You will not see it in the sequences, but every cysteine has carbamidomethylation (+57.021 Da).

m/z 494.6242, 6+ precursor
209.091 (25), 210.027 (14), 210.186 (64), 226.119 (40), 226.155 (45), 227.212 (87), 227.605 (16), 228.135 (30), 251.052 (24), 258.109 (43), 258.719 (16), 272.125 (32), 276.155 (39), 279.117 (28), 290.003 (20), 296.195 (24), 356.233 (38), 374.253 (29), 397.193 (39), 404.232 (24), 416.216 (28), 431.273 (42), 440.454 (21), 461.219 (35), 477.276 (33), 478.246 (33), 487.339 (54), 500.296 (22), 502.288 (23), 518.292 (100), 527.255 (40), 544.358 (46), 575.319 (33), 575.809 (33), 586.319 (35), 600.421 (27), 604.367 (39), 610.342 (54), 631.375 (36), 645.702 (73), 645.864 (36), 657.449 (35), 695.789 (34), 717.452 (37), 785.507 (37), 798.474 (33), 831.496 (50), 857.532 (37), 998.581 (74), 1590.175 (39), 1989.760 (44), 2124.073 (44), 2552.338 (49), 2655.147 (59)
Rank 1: TAKDVSPKPVVVKYGLNHVVSLIENKK
Reliability: tentative, 60%
Lower-ranked matches: none
Neutral mass: 2961.702 Da
Peak annotations: 416.216 [b4], 518.292 [y4], 631.375 [y5], 831.496 [y7]

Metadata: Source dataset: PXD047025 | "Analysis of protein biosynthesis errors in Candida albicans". The origin of the sample is Candida albicans. Conditions of this sample: strain: T0; genotype: wild type; material: cells; medium: YPD; time: exponential phase (OD 1.0-1.5). Proteolysis was carried out with trypsin. Tandem mass spectra were obtained on Q Exactive.